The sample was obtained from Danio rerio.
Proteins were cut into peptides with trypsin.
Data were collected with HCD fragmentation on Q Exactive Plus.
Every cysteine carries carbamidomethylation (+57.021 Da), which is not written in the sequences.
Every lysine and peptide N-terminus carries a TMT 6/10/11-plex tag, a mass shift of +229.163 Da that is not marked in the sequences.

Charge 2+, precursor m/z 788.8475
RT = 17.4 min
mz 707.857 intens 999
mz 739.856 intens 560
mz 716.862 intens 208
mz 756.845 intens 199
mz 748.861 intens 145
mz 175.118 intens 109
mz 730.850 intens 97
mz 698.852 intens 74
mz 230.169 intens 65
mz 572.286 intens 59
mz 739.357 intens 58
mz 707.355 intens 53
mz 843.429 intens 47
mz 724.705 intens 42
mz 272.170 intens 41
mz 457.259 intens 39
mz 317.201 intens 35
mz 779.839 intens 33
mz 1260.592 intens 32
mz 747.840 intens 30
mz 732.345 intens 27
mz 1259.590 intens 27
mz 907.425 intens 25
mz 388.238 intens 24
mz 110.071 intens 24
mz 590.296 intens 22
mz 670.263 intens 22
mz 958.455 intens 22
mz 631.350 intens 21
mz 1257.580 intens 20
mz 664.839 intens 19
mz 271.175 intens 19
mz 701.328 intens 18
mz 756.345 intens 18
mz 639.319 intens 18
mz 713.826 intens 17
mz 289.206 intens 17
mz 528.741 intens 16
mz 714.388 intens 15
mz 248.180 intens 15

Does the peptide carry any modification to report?
Yes, record phosphorylation on S3 and oxidation on M6.

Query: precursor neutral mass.
Mass (neutral) 1575.680 Da, computed as (m/z − 1.00728) × 2.

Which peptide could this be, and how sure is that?
SAS(+79.97)DEM(+15.99)SNAAIR (0.99)

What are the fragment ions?
y1 (175.118), y6 (631.350), y8 (907.425), b1 (317.201), b2 (388.238), b4 (670.263), y2-NH3 (271.175), y7-CH4SO (714.388), y8-CH4SO (843.429), y9-CH4SO (958.455), b3-H3PO4 (457.259), b4-H3PO4 (572.286), b5-H3PO4 (701.328), a1 (289.206), parent-H3PO4(2+) (739.856), parent-CH4SO(2+) (756.845), parent-H2O(2+) (779.839), intact tag (230.169)

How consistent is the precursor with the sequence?
Computed m/z 788.8474, giving +0.1 ppm error.